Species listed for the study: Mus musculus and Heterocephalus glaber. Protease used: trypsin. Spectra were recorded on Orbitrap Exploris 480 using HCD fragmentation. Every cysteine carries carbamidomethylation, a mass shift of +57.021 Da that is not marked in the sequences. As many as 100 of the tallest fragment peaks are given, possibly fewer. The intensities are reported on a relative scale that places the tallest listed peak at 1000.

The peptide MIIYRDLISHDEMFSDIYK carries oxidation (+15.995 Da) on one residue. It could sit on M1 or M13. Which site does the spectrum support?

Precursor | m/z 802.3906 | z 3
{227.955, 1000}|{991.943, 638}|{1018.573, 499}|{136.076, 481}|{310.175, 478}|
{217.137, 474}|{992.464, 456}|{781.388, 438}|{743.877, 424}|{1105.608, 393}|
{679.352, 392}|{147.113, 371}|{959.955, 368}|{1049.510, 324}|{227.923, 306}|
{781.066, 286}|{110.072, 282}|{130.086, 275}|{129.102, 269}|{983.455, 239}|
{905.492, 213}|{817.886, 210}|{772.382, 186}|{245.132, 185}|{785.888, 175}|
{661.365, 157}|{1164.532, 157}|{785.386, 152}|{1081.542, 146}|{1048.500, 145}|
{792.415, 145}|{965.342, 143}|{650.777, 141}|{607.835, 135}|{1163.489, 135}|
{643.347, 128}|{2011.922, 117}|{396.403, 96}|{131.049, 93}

b12 2+ at 743.877, b8 at 1018.573 and b9 at 1105.608 can be explained by M13 but not by M1. Modified at M13: MIIYRDLISHDEM[Oxidation]FSDIYK.

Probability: 0.99
Assignments: 991.943 (b16 2+); 1018.573 (b8); 136.076 (Y immonium); 310.175 (y2); 217.137 (a2); 743.877 (b12 2+); 1105.608 (b9); 679.352 (b11 2+); 147.113 (y1); 110.072 (H immonium); 130.086 (y1-NH3); 129.102 (y1-H2O); 983.455 (b16-NH3 2+); 905.492 (b7); 772.382 (y6); 245.132 (b2); 1048.500 (b17 2+); 792.415 (b6); 650.777 (y10 2+); 1163.489 (y9)